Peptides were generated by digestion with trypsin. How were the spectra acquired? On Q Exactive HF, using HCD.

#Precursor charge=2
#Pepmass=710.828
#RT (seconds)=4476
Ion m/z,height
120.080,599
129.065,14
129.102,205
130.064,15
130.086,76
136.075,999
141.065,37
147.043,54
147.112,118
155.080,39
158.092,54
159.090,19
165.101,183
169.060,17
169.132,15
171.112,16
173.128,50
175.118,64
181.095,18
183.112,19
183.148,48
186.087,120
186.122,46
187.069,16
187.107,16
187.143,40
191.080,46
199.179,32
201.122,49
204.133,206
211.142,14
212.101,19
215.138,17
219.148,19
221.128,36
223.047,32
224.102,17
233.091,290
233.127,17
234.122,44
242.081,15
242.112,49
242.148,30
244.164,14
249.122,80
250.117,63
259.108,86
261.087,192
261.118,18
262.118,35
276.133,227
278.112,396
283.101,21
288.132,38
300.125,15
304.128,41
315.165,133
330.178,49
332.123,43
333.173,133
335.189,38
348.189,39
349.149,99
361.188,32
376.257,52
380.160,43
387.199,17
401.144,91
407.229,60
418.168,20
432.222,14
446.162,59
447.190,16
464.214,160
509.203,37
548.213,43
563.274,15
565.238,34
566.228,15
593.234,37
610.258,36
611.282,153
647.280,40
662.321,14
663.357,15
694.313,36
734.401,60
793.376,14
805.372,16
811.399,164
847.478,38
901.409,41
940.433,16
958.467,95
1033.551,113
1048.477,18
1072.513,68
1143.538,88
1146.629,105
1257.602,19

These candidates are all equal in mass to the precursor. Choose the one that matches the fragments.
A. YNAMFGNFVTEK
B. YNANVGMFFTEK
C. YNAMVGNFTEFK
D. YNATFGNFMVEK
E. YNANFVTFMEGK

E

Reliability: 0.99
Fragment ions: imm(Y) (136.075), imm(F) (120.080), b2 (278.112), y2 (204.133), y1-H2O (129.102), b2-NH3 (261.087), y7 (811.399), y4 (464.214), y5 (611.282), y3-H2O (315.165), y3 (333.173), internal NA (186.087), y1 (147.112), b3 (349.149), y8 (958.467), y10 (1143.538), internal TF (249.122), y1-NH3 (130.086), y9 (1072.513), a2 (250.117), b4-NH3 (446.162), internal NA-CO (158.092), internal VT-CO (173.128), internal VT (201.122), internal FVT-H2O (330.178), y2-H2O (186.122), internal NF-CO (234.122), b3-NH3 (332.123), internal TFM (380.160), internal FVT (348.189), b5-NH3 (593.234), internal TFME (509.203), internal TF-CO (221.128), y6-H2O (694.313), b5 (610.258), internal NF (262.118), internal NFV (361.188), y11 (1257.602), internal VT-H2O (183.112), internal EG-H2O (169.060), y2-NH3 (187.107), y4-NH3 (447.190), internal EG (187.069), y10-H2O++ (563.274), internal ANFV (432.222)